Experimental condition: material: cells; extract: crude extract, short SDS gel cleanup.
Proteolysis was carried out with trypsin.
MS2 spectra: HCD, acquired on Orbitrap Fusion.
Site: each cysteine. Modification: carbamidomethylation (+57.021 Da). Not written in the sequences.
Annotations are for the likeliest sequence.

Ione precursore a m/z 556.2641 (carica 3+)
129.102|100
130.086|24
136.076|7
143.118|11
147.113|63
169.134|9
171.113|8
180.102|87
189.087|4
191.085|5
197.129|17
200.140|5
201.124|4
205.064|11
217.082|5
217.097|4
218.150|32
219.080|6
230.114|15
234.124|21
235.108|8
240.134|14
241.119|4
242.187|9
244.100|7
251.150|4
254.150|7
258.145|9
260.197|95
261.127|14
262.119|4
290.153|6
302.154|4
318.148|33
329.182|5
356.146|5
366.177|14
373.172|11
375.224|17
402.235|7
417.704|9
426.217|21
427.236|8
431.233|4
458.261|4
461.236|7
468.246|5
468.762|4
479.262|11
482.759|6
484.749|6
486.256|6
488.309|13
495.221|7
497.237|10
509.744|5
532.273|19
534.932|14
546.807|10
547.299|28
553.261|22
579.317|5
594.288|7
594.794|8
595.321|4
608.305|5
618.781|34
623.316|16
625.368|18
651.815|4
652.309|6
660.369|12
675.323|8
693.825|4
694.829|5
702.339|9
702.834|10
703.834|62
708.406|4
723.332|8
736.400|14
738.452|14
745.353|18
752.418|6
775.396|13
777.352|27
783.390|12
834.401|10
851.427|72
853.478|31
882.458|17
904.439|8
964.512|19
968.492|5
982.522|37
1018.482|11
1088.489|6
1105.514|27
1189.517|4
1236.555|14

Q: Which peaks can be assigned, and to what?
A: y1-H2O (129.10), y1-NH3 (130.09), y1 (147.11), b2-CH4SO (197.13), y2-H2O (200.14), y2-NH3 (201.12), y2 (218.15), b3-CH4SO (254.15), b2 (261.13), a3 (290.15), int. GLM (302.15), b3 (318.15), y3-H2O (329.18), b4 (431.23), y4 (461.24), y9²⁺ (509.74), y5 (532.27), precursor-CH4SO³⁺ (534.93), y10²⁺ (553.26), y11²⁺ (618.78), y6 (660.37), y12²⁺ (675.32), y13-H2O²⁺ (694.83), y13²⁺ (703.83), y14-CH4SO²⁺ (745.35), y7 (775.40), y14²⁺ (777.35), y8 (904.44), y9 (1018.48), y10-NH3 (1088.49), y10 (1105.51), b11-NH3 (1189.52), y11 (1236.56)

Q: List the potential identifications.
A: IM(+15.99)GLMSNEDKANEAK
Certainty: near certain, 99%
Likely also present: KEDIHIDLK (2+, m/z 555.81): b2 (258.15), y2 (260.20), b3 (373.17), y3 (375.22), b4 (486.26), y4 (488.31), b5 (623.32), y5 (625.37), b6 (736.40), y6 (738.45), b7 (851.43), y7 (853.48), b8 (964.51), y8 (982.52)